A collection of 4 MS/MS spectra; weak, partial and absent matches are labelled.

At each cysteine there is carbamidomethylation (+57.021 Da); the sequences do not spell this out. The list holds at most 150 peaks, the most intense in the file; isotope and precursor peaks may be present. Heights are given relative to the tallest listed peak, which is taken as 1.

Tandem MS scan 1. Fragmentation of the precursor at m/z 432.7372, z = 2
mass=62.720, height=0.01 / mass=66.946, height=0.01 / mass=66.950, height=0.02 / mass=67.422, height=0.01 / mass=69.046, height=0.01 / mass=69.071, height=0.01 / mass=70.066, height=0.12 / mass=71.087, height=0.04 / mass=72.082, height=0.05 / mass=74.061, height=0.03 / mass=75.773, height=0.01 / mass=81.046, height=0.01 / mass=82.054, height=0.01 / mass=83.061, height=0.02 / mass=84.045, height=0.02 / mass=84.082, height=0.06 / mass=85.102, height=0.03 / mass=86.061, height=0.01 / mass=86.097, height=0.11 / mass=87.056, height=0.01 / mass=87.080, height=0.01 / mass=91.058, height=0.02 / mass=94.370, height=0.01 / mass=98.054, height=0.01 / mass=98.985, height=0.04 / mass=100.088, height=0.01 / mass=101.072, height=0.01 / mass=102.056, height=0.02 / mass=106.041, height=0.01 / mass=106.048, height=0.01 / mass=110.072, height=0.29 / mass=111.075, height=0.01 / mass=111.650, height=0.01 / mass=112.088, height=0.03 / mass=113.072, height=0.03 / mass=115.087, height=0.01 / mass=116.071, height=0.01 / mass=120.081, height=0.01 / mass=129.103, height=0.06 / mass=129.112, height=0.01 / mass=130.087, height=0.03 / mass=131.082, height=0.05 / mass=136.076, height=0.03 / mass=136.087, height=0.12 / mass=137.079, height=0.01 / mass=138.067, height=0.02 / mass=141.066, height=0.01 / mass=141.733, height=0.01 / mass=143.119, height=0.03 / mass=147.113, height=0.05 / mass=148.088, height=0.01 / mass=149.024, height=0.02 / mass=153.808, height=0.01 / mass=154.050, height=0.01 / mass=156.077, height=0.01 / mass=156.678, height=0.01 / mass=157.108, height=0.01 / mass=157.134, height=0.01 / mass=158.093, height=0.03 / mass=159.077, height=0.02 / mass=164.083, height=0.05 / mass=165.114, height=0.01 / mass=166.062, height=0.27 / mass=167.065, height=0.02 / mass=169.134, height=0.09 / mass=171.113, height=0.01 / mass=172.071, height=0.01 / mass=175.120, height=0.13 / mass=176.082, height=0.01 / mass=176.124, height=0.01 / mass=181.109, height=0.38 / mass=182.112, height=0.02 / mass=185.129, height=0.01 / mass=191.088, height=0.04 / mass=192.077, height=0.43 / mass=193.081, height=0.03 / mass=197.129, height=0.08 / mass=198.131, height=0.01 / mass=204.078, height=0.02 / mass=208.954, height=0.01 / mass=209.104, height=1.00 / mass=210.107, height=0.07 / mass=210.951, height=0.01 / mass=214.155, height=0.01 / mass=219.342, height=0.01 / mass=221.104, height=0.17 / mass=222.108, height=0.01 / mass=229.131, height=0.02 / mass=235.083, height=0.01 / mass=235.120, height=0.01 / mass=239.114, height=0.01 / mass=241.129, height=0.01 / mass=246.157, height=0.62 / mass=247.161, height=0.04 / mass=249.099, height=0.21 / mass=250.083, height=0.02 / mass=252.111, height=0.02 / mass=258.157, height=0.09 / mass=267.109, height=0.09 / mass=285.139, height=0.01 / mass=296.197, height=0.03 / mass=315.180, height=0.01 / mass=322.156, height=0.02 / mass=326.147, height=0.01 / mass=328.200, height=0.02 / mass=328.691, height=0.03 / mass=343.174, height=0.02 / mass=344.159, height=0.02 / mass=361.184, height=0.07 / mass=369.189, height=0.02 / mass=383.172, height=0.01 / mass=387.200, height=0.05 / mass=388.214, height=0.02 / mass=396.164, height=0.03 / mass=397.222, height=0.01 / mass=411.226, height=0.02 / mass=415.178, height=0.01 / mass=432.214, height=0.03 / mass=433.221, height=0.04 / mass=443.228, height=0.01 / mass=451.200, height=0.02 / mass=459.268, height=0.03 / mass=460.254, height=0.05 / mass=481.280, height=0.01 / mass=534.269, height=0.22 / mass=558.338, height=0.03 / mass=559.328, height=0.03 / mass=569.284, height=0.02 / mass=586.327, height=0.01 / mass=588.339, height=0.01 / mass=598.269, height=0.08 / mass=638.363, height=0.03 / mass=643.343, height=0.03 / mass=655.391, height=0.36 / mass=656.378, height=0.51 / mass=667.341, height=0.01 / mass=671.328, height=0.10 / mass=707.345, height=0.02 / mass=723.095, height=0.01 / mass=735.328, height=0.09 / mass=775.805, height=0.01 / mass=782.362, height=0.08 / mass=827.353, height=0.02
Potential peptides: {"AHPVVN(+0.98)AR": 0.99}
Monoisotopic mass: 863.4614 Da
Source protein: Dihydrolipoamide acetyltransferase component of pyruvate dehydrogenase complex (dlaT, A0ABY3Z7Y8)
Protein positions: 444-451
Annotated peaks: 209.104 [b2], 246.157 [y2], 656.378 [y6], 181.109 [a2], 110.072 [imm H], 175.120 [y1], 70.066 [imm P], 169.134 [internal-PV-28], 197.129 [internal-PV], 210.107 [b2+i], 361.184 [y3], 460.254 [y4], 72.082 [imm V], 247.161 [y2+i], 112.088 [imm R-17], 328.691 [y6(2+)], 158.093 [y1-17], 559.328 [y5], 296.197 [internal-PVV], 411.226 [internal-PVVN(+0.98)], 182.112 [a2+i], 229.131 [y2-17], 343.174 [y3-18], 344.159 [y3-17], 397.222 [y7(2+)], 443.228 [y4-17], 198.131 [internal-PV+i], 235.120 [internal-HP], 129.112 [imm R], 176.124 [y1+i], 111.075 [imm H+i], 157.108 [y1-18]

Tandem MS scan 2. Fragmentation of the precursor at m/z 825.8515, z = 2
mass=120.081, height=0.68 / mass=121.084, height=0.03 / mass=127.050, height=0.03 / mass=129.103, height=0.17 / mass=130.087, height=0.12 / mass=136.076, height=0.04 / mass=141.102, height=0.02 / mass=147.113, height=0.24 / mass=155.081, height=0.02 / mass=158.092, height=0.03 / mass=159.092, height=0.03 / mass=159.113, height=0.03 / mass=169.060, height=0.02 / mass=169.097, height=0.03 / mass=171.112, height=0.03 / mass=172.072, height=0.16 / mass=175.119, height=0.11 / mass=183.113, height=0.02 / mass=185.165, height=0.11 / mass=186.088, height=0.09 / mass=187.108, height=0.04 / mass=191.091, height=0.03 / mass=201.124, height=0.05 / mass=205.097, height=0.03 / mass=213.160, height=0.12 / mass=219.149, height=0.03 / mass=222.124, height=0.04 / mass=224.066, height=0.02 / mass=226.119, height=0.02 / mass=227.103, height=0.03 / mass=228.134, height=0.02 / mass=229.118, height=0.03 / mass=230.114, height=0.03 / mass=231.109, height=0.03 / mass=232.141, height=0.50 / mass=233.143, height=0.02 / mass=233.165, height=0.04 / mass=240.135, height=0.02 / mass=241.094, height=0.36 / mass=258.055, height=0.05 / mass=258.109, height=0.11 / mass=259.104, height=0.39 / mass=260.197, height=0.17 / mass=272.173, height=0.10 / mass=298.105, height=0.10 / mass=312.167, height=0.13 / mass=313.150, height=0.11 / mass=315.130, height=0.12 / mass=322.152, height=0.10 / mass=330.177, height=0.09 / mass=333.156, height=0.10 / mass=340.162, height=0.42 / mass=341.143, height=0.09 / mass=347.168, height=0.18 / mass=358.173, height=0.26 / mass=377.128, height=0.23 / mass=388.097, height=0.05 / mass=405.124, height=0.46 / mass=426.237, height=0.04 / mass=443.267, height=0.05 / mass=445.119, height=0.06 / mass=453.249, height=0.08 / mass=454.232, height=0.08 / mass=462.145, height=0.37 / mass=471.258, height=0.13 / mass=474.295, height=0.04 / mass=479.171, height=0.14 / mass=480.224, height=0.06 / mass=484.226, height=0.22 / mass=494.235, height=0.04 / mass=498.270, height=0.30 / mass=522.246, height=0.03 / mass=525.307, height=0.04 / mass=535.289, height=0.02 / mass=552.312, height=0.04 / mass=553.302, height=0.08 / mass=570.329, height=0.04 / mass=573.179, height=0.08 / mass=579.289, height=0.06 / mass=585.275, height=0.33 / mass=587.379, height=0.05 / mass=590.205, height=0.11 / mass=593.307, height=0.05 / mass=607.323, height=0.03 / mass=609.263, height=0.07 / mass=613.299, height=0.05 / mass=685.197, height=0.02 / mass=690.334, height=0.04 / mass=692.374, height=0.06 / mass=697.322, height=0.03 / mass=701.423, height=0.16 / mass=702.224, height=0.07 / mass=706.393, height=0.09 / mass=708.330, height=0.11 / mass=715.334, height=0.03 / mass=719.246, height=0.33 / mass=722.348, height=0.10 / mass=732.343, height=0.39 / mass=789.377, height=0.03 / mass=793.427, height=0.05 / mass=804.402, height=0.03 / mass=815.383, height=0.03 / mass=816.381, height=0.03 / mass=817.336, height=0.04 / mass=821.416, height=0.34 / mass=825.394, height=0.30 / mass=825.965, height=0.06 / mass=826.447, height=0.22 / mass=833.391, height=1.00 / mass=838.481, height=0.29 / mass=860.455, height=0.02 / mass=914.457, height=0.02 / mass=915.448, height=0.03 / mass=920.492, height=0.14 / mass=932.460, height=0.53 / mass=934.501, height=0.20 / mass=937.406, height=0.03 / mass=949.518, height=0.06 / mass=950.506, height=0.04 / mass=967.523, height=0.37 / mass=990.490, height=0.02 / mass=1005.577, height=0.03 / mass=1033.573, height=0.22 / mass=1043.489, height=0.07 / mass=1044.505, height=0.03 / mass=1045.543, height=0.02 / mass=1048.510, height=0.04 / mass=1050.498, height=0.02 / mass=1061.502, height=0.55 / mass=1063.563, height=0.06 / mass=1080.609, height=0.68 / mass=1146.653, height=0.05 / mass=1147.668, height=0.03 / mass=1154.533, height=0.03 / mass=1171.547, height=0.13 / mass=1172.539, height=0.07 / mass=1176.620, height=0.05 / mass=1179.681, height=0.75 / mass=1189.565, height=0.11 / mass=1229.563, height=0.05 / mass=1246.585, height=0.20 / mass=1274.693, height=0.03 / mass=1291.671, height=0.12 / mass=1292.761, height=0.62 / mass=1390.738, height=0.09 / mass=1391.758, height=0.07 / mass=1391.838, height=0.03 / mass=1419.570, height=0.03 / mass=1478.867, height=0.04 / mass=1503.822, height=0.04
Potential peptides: {"CN(-17.03)FGQEVTFTHDGR": 0.75, "anything else": 0.25}
Annotated peaks: 833.391 [y7], 120.081 [imm F], 1061.502 [y9], 932.460 [y8], 232.141 [y2], 405.124 [b3], 732.343 [y6], 462.145 [b4], 585.275 [y5], 719.246 [b6], 377.128 [a3], 484.226 [y4], 1246.585 [y11], 347.168 [y3], 1171.547 [y10-18], 315.130 [internal-GQE], 1189.565 [y10], 590.205 [b5], 258.109 [internal-QE], 175.119 [y1], 333.156 [internal-FGQ], 186.088 [internal-GQ], 573.179 [b5-17], 1043.489 [y9-18], 702.224 [b6-17], 445.119 [b4-17], 1229.563 [y11-17], 258.055 [b2], 201.124 [internal-VT], 388.097 [b3-17], 817.336 [prec-17(2+)], 522.246 [y9-18(2+)], 158.092 [y1-17], 1419.570 [b12], 230.114 [internal-QE-28], 229.118 [internal-EV], 815.383 [y7-18], 205.097 [internal-FG], 121.084 [imm F+i], 233.143 [y2+i], 914.457 [y8-18], 183.113 [internal-VT-18]

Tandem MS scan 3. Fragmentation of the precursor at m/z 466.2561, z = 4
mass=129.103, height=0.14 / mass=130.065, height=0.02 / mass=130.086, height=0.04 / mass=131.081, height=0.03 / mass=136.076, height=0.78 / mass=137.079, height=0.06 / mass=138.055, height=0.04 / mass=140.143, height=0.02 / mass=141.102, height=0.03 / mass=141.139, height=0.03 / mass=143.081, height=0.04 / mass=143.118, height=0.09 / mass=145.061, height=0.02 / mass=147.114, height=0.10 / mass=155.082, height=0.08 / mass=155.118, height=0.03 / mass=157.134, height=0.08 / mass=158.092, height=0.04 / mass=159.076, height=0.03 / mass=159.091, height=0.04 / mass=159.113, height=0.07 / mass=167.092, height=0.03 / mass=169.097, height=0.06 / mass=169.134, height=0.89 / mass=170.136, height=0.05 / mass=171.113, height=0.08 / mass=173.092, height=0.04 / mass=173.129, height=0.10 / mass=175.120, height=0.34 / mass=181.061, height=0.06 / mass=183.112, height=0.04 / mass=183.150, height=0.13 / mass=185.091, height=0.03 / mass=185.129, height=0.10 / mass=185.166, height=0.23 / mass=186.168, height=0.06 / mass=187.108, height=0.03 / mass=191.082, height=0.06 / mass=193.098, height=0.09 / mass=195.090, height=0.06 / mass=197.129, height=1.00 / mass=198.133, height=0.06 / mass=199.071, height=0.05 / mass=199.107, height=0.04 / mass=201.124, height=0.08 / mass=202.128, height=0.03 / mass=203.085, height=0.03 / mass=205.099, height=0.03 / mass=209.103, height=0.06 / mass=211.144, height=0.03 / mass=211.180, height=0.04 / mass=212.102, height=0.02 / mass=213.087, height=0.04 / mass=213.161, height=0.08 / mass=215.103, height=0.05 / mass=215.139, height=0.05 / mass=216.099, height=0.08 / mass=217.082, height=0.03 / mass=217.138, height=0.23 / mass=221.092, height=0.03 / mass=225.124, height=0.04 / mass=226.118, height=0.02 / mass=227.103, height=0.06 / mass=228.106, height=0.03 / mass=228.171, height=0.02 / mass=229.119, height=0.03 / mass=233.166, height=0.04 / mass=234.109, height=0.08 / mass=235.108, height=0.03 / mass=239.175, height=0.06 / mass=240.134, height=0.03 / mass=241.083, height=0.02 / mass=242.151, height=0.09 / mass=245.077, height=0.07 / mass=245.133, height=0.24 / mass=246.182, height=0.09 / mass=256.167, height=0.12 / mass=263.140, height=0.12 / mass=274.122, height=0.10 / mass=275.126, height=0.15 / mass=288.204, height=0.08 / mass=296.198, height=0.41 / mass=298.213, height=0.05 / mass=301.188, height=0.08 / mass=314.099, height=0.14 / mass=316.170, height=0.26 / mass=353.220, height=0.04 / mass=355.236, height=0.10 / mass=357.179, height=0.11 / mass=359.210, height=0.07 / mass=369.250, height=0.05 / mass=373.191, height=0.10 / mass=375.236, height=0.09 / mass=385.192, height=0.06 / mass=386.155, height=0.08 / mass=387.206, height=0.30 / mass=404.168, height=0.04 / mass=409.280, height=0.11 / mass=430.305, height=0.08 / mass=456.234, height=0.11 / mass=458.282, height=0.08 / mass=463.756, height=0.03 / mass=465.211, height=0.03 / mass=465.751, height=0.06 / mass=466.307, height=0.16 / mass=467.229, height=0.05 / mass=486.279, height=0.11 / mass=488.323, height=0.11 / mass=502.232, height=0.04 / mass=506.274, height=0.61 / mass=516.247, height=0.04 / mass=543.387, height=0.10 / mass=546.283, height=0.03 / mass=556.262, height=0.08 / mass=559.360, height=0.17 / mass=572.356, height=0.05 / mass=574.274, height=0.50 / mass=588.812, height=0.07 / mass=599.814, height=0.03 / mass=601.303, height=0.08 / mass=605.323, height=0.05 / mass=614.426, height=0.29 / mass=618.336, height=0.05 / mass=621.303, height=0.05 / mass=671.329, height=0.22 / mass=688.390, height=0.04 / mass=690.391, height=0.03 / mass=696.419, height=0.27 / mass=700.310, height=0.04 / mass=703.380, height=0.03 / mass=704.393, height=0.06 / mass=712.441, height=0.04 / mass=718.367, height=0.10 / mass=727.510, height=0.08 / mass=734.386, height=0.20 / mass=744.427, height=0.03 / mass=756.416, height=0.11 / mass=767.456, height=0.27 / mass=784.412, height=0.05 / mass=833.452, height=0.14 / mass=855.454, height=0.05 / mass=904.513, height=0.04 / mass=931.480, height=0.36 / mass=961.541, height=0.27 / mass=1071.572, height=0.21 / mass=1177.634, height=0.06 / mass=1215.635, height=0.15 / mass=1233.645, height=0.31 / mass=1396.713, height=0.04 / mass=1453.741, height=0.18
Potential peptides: {"(+26.02)-VAVLGYGSQGHAHALSLR": 0.85, "anything else": 0.15}
Monoisotopic mass: 1860.9959 Da
Source protein: Ketol-acid reductoisomerase (NADP(+)) (ilvC, A0ABY3YYL1)
Protein positions: 20-37
Annotated peaks: 197.129 [b2], 169.134 [a2], 136.076 [imm Y], 296.198 [b3], 175.120 [y1], 1233.645 [y12], 767.456 [y7], 961.541 [y9], 696.419 [y6], 185.166 [internal-VL-28], 1071.572 [y10-18], 1453.741 [y14], 559.360 [y5], 1215.635 [y12-18], 833.452 [y16(2+)], 409.280 [b4], 488.323 [y4], 185.129 [internal-AL], 718.367 [y14-18(2+)], 173.129 [internal-LS-28], 143.118 [internal-AV-28], 375.236 [y3], 193.098 [internal-GY-28], 288.204 [y2], 157.134 [internal-AL-28], 201.124 [internal-LS], 171.113 [internal-AV], 216.099 [internal-SQ], 213.161 [internal-VL], 588.812 [y11(2+)], 198.133 [b2+i], 195.090 [internal-GH], 137.079 [imm Y+i], 186.168 [internal-VL-28+i], 209.103 [internal-HA], 170.136 [a2+i], 158.092 [y1-17], 183.112 [internal-LS-18], 904.513 [y8], 1396.713 [y13], 167.092 [internal-GH-28], 202.128 [internal-LS+i], 221.092 [internal-GY], 145.061 [internal-GS]

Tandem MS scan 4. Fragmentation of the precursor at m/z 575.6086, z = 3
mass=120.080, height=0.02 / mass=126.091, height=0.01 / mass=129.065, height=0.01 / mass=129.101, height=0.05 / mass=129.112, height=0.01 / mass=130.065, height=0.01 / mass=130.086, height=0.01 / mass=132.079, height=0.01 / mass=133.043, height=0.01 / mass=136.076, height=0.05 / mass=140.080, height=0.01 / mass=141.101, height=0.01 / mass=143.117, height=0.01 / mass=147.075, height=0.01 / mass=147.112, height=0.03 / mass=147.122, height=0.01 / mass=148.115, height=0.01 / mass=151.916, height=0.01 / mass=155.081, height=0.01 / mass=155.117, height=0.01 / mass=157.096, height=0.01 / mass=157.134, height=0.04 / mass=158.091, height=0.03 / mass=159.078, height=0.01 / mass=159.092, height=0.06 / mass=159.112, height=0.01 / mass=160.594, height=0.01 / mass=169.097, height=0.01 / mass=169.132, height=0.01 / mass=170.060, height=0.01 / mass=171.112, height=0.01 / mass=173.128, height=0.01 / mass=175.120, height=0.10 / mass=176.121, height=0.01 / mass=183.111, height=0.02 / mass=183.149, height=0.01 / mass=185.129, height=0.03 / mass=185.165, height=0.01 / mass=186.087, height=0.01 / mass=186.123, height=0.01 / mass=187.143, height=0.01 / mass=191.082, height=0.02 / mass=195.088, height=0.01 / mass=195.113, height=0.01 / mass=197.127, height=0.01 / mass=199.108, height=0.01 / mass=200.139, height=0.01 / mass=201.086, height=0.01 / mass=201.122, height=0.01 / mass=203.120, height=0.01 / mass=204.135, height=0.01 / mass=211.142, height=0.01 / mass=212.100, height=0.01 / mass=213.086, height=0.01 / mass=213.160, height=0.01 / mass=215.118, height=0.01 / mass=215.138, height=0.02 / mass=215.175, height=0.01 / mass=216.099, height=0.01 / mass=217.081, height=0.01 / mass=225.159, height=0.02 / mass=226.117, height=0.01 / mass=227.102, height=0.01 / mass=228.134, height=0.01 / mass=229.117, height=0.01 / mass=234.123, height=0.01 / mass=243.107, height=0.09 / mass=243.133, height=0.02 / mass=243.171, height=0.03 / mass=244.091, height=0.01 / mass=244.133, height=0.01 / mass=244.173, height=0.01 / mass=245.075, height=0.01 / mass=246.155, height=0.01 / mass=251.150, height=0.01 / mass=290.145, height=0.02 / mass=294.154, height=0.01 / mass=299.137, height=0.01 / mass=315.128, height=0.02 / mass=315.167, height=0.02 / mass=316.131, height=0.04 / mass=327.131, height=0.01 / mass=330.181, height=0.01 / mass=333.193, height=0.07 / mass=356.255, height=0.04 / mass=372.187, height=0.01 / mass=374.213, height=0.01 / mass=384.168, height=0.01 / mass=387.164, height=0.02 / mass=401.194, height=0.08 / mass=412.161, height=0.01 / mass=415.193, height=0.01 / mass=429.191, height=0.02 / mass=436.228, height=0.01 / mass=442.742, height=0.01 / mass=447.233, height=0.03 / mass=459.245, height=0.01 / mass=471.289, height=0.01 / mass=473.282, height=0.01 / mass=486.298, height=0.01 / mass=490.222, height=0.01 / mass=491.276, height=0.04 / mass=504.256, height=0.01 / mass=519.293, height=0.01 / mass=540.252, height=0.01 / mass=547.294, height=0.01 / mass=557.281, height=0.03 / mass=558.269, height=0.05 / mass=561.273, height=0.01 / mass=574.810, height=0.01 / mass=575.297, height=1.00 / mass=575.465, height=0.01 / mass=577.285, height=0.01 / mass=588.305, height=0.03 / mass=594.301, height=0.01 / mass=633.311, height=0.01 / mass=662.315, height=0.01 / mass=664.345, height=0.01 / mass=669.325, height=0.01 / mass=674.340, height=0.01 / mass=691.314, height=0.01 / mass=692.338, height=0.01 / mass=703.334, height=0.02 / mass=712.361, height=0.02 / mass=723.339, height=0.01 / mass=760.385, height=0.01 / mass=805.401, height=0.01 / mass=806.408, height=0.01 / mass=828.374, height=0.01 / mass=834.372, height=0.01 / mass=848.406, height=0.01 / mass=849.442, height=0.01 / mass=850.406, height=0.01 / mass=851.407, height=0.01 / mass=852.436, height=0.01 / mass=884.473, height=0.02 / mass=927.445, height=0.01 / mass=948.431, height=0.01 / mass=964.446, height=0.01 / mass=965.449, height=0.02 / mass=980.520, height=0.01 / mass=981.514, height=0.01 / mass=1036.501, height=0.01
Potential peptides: {"IAASWEGSAQEGYQAR picked at isotope +1": 0.80, "anything else": 0.20}
Annotated peaks: 175.120 [y1], 159.092 [imm W], 136.076 [imm Y], 157.134 [a2], 185.129 [b2], 158.091 [y1-17], 315.128 [internal-QEG], 594.301 [y5], 851.407 [y7], 374.213 [y3], 723.339 [y6], 246.155 [y2], 834.372 [y7-17], 691.314 [y12(2+)], 577.285 [y5-17], 490.222 [y13(3+)], 216.099 [internal-GSA], 176.121 [y1+i]

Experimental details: Source species: Streptomyces rimosus subsp. rimosus. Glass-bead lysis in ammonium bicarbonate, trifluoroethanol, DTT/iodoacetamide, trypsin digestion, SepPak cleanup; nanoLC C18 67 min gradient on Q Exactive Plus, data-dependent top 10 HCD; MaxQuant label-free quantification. Proteins were digested with trypsin. Multiply charged fragments may be listed at their singly charged m/z, since the data were charge-deconvoluted.